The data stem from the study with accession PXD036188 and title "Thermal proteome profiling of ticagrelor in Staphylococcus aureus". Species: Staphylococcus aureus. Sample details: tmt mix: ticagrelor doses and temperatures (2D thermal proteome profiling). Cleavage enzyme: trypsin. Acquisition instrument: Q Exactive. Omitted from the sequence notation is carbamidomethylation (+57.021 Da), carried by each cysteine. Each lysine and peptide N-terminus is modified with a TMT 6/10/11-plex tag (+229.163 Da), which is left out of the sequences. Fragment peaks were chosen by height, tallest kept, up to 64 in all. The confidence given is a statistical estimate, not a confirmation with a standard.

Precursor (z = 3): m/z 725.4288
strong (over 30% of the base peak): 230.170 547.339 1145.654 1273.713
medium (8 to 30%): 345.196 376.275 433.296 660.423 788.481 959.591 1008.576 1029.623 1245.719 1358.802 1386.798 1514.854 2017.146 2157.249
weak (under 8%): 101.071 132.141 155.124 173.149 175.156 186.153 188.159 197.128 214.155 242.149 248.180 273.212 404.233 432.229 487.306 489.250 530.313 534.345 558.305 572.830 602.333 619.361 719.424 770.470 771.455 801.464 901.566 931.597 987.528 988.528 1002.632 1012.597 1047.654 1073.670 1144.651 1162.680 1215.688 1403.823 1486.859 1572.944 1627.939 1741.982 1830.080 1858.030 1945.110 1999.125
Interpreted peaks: 376.275 (y1 +K), 433.296 (y2 +G), 547.339 (y3 +N), 660.423 (y4 +I), 788.481 (y5 +Q), 901.566 (y6 +I), 1029.623 (y7 +Q), 1144.651 (y8 +D), 572.830 (y8++), 1215.688 (y9 +A), 1572.944 (y10 +K), 1830.080 (y13 +SGL), 345.196 (b1 +D), 432.229 (b2 +S), 489.250 (b3 +G), 602.333 (b4 +L), 959.591 (b5 +K), 1145.654 (b7 +AD), 1273.713 (b8 +Q), 1386.798 (b9 +I), 1514.854 (b10 +Q), 1627.939 (b11 +I), 1741.982 (b12 +N), 530.313 (y3-NH3), 771.455 (y5-NH3), 1012.597 (y7-NH3), 404.233 (a2), 931.597 (a5), 1245.719 (a8), 1358.802 (a9), 1486.859 (a10), 719.424 (precursor-H2O+++), 214.155 (int QI-CO), 242.149 (int QI), 101.071 (imm Q), 230.170 (whole tag)
Possible sequences: {"DSGLKADQIQINGK": "almost certain"}
Mods: only the fixed ones; Formula: C86[13C]12H167N22[15N]3O29; Theoretical neutral mass: 2173.2675 Da; Mass error: -1.4 ppm; Intensity explained: 80%; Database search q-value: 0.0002; Measured neutral mass: 2173.265 Da